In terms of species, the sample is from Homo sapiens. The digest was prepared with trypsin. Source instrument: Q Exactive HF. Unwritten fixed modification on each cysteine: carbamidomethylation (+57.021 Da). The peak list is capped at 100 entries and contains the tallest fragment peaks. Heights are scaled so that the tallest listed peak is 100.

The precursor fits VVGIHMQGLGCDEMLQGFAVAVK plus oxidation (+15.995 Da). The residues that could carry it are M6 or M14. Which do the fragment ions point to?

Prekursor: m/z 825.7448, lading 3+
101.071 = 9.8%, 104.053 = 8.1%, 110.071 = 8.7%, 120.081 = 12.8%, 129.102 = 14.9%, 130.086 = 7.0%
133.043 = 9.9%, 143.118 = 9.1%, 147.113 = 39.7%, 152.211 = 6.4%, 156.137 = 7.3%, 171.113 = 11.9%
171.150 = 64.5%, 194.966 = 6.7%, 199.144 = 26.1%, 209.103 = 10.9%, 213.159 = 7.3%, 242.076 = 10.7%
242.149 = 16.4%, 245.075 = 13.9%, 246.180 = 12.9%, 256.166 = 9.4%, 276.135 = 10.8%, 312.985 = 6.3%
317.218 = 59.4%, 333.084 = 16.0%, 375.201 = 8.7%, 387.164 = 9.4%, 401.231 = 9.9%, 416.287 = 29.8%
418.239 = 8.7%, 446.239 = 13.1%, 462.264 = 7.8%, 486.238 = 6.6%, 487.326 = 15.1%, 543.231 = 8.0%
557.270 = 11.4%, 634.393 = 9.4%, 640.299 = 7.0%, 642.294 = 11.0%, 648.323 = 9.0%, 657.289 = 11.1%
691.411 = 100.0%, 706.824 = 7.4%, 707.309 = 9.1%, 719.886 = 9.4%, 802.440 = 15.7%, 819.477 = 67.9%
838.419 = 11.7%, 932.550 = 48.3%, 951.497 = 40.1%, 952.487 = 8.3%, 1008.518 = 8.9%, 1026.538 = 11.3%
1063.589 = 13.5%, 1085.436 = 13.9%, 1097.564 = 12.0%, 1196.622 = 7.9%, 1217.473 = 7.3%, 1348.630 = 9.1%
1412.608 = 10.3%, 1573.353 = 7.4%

What is seen for b8 at 838.419, b9 at 951.497 and y10 at 1063.589 fits M6 and does not fit M14. Site = M6; peptide = VVGIHM(ox)QGLGCDEMLQGFAVAVK.

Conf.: 0.99
Identified fragments:
| m/z | ion |
|---|---|
| 101.071 | Imm-Q |
| 104.053 | Imm-M |
| 110.071 | Imm-H |
| 120.081 | Imm-F |
| 129.102 | y1-H2O |
| 130.086 | y1-NH3 |
| 133.043 | Imm-C(cam) |
| 143.118 | int(GI-CO) |
| 147.113 | y1 |
| 171.113 | int(GI) |
| 171.150 | a2 |
| 199.144 | b2 |
| 242.149 | int(LQ) |
| 245.075 | int(DE) |
| 246.180 | y2 |
| 256.166 | b3 |
| 276.135 | int(GFA) |
| 317.218 | y3 |
| 333.084 | int(GCD) |
| 375.201 | int(GFAV) |
| 416.287 | y4 |
| 446.239 | int(LQGF) |
| 487.326 | y5 |
| 634.393 | y6 |
| 642.294 | b12++ |
| 691.411 | y7 |
| 706.824 | b13++ |
| 802.440 | y8-NH3 |
| 819.477 | y8 |
| 838.419 | b8 |
| 932.550 | y9 |
| 951.497 | b9 |
| 1008.518 | b10 |
| 1063.589 | y10 |
| 1348.630 | b13-CH4SO |
| 1412.608 | b13 |